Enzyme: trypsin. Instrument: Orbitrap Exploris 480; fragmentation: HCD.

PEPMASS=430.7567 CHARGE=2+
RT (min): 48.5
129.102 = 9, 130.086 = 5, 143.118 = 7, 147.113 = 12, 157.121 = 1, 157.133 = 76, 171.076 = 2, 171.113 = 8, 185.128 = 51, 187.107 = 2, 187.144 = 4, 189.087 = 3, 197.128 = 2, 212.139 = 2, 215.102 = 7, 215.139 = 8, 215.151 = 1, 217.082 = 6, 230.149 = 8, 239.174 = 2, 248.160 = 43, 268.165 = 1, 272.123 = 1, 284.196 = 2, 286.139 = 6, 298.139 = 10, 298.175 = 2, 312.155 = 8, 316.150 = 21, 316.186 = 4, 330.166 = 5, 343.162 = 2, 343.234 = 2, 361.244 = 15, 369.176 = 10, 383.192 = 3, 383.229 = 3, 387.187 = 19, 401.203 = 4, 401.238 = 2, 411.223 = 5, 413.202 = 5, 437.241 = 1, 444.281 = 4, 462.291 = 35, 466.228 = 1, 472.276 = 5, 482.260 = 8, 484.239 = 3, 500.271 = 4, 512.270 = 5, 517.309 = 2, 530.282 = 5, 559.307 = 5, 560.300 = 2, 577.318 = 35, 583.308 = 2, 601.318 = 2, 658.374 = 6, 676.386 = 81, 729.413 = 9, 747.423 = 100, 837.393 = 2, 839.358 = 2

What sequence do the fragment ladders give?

From precursor m/z 430.7567 and charge 2+, the neutral mass comes to 859.499 Da.

y-ion series, C-terminus onward, starting at 19.018 (water plus a proton):
y1 147.113: +128.095 = K
y2 248.160: +101.047 = T
y3 361.244: +113.084 = L/I
y4 462.291: +101.047 = T
y5 577.318: +115.027 = D
y6 676.386: +99.068 = V
y7 747.423: +71.037 = A
Gap between the last y ion and the whole peptide (MH+): 113.08 = L/I

The b ions, taken from the N-terminus, build up from a proton (1.007):
b2 185.128: +184.121 = a gap (could be A + L/I, in either order)
b3 284.196: +99.068 = V
b5 500.271: +216.075 = a gap (could be D + T, or E + S, in either order)
Whole peptide (MH+, less water) minus the last b ion: 342.22 = an unresolved gap

Match = IAVDTLTK, mass (calc.) = 859.501 Da. The ladders do not distinguish L from I.

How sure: 0.99
Interpreted peaks:
- 129.102: y1-H2O
- 130.086: y1-NH3
- 143.118: int AV-CO
- 147.113: y1
- 157.133: a2
- 171.113: int AV
- 185.128: b2
- 187.107: int VD-CO
- 187.144: int TL-CO
- 189.087: int DT-CO
- 197.128: int TL-H2O
- 215.102: int VD
- 215.139: int TL
- 217.082: int DT
- 230.149: y2-H2O
- 248.160: y2
- 284.196: b3
- 286.139: int AVD
- 298.139: int VDT-H2O
- 298.175: int TLT-H2O
- 312.155: int DTL-H2O
- 316.150: int VDT
- 316.186: int TLT
- 330.166: int DTL
- 343.234: y3-H2O
- 361.244: y3
- 387.187: int AVDT
- 444.281: y4-H2O
- 462.291: y4
- 472.276: a5
- 482.260: b5-H2O
- 500.271: b5
- 559.307: y5-H2O
- 577.318: y5
- 658.374: y6-H2O
- 676.386: y6
- 729.413: y7-H2O
- 747.423: y7